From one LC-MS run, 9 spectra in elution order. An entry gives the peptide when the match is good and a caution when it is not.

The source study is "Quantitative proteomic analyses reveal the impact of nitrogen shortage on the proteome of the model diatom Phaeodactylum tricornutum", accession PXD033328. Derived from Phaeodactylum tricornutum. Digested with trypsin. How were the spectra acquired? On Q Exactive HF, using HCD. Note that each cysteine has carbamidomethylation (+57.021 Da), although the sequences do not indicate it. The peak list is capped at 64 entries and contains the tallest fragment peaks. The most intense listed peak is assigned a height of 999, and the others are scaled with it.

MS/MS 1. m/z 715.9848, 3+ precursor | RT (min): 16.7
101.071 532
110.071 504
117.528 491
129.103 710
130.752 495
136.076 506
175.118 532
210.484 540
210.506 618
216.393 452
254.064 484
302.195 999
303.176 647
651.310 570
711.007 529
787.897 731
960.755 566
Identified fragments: none made
Top candidate: none found

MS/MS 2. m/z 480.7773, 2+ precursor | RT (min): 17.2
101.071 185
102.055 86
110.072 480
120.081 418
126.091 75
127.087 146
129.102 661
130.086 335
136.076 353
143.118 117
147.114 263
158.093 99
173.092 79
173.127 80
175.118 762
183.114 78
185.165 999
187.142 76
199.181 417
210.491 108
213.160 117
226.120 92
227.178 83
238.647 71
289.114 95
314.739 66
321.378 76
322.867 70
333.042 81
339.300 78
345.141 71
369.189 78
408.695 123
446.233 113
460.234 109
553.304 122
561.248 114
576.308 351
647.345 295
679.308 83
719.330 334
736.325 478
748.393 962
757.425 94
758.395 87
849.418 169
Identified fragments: 158.09 -> y1-NH3; 175.12 -> y1; 185.17 -> a2; 213.16 -> b2; 289.11 -> int SSN; 576.31 -> y5; 647.35 -> y6; 748.39 -> y7
Top candidate: LVTASSNLR
How sure: more likely than not

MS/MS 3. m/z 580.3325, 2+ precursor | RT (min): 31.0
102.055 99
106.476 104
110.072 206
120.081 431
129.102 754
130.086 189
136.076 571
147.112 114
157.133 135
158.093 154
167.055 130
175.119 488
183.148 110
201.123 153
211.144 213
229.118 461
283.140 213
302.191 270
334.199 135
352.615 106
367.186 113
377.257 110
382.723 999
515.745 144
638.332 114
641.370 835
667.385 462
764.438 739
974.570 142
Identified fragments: 158.09 -> a2; 175.12 -> y1; 283.14 -> b3; 334.20 -> y7^2; 382.72 -> y8^2; 667.39 -> y7; 764.44 -> y8; 974.57 -> y10
Top candidate: NAPLPPGAAVPR
How sure: highly likely
Residues whose order the peaks leave open: N1-A2, P6-P11

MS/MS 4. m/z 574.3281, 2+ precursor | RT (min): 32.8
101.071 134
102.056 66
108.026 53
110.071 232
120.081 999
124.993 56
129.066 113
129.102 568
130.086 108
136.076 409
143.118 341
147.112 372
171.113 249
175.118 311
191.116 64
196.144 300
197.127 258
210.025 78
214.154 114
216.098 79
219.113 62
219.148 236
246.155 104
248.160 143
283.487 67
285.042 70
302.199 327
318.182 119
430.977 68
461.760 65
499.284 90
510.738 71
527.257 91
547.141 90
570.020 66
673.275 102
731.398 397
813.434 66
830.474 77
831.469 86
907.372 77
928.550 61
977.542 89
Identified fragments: 101.07 -> imm. Q; 120.08 -> imm. F; 129.10 -> y1-H2O; 130.09 -> y1-NH3; 143.12 -> a2; 147.11 -> y1; 171.11 -> b2; 318.18 -> b3; 499.28 -> y4-NH3; 731.40 -> y6; 813.43 -> y7-NH3; 830.47 -> y7; 977.54 -> y8
Top candidate: VAFVSQQQLK
How sure: more likely than not

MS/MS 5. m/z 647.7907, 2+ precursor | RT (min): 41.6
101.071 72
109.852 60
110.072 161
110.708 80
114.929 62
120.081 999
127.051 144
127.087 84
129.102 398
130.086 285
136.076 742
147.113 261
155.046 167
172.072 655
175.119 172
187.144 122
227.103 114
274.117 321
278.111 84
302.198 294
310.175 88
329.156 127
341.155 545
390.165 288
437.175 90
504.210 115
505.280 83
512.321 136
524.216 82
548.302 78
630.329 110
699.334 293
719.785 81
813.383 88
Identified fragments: 120.08 -> imm. F; 129.10 -> y1-H2O; 130.09 -> y1-NH3; 136.08 -> imm. Y; 147.11 -> y1; 155.05 -> b2-NH3; 172.07 -> b2; 227.10 -> int PE; 310.18 -> y2; 390.17 -> int PEY; 504.21 -> int YNPE; 699.33 -> y5; 813.38 -> y6
Top candidate: GNFYNPEYYK
How sure: highly likely
Residues whose order the peaks leave open: G1-N2, F3-Y4, P6-Y8

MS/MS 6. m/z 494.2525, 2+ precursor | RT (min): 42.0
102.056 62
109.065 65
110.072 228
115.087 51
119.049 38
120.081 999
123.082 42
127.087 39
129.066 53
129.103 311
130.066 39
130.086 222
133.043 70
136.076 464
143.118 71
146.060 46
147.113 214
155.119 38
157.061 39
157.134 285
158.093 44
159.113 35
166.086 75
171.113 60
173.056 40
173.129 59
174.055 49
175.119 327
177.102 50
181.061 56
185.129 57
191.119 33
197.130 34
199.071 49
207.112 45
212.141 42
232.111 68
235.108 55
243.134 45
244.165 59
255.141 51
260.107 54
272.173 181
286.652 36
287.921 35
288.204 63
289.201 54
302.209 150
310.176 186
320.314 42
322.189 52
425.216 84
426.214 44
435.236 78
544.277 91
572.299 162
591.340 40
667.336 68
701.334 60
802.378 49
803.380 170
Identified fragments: 120.08 -> imm. F; 129.10 -> y1-H2O; 130.09 -> y1-NH3; 133.04 -> imm. C(cam); 136.08 -> imm. Y; 147.11 -> y1; 157.13 -> a2; 185.13 -> b2; 207.11 -> int SF-CO; 232.11 -> int CV-CO; 235.11 -> int SF; 260.11 -> int CV; 310.18 -> y2; 426.21 -> b4-H2O; 544.28 -> y4; 803.38 -> y6
Top candidate: LACVSFYK
How sure: about even

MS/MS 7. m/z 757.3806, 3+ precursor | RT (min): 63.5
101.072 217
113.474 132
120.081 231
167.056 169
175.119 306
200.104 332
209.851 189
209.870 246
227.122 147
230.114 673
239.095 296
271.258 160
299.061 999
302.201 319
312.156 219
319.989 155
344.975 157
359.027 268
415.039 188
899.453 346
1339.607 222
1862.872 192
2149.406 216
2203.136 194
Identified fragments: none made
Top candidate: no confident match

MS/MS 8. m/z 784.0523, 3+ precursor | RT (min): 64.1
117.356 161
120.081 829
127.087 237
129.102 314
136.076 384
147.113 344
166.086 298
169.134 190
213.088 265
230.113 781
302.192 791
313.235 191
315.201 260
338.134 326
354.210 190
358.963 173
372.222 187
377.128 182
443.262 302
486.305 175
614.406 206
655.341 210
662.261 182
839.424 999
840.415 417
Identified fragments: 129.10 -> y1-H2O; 136.08 -> imm. Y; 147.11 -> y1; 315.20 -> y3; 354.21 -> y4-H2O; 372.22 -> y4; 443.26 -> y5; 655.34 -> y7; 839.42 -> y9
Top candidate: AGGPVNYGPLGHDYLPSPDAGPAK
How sure: highly likely
Residues whose order the peaks leave open: A1-L15, P16-S17, P18-D19, P22-A23

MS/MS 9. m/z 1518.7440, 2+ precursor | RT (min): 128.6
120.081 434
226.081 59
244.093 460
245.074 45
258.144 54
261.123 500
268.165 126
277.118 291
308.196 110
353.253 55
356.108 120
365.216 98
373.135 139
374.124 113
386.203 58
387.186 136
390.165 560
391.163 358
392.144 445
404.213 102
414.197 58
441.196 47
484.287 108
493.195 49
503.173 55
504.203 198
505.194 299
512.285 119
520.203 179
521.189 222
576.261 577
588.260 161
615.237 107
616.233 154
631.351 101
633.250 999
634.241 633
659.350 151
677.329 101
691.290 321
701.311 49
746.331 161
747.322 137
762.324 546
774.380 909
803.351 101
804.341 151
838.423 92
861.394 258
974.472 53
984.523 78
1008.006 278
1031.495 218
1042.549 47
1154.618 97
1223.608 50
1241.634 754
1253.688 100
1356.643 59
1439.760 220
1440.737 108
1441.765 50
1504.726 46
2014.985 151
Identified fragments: 120.08 -> imm. F; 493.20 -> a4; 503.17 -> b4-H2O; 521.19 -> b4; 691.29 -> y5; 746.33 -> y15^2; 762.32 -> y6; 861.39 -> y7
Top candidate: EEFDRVSNRVTLVGGM[+15.9949]GAIAGVAIGMY[+79.9663]K
How sure: about even